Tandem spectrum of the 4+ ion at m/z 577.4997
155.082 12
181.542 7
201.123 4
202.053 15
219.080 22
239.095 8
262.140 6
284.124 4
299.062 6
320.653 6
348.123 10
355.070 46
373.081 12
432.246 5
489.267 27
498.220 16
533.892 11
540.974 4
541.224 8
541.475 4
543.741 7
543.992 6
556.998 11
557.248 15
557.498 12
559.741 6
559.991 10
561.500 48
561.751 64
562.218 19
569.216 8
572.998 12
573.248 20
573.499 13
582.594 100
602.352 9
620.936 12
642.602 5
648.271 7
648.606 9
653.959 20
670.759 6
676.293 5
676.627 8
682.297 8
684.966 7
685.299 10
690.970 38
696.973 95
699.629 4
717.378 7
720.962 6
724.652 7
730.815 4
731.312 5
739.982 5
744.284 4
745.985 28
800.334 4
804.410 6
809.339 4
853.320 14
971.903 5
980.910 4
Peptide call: AM(+15.99)EVDERPTEQYSDIGGLDK plus a calcium ion in place of two protons (+37.947 Da), site not determined
Assignment confidence: 90%
Protein match: 26S proteasome regulatory subunit 6A (PSMC3, P17980)
Annotated peaks: 155.08 -> b2-CH4SO; 219.08 -> b2; 262.14 -> y2; 284.12 -> b3-CH4SO; 348.12 -> b3; 432.25 -> y4; 489.27 -> y5; 498.22 -> b5-CH4SO; 559.74 -> y19++++; 559.99 -> y19++++ 13C; 561.50 -> precursor-CH4SO++++; 561.75 -> precursor-CH4SO++++ 13C; 562.22 -> b5; 573.00 -> precursor-H2O++++; 573.25 -> precursor-NH3++++; 573.50 -> precursor-NH3++++ 13C; 582.59 -> y15+++; 602.35 -> y6; 620.94 -> y16+++; 653.96 -> y17+++; 670.76 -> b11++; 696.97 -> y18+++; 717.38 -> y7; 730.82 -> y13++; 731.31 -> y13++ 13C; 745.99 -> y19+++; 804.41 -> y8; 853.32 -> b14++

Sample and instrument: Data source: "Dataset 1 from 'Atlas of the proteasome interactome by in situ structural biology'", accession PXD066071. The sample was obtained from Homo sapiens. Experimental condition: treatment: in situ SDA crosslinking with UV; fraction: SEC fraction 7. Digestion protease: trypsin. Instrument for these spectra: Orbitrap Eclipse.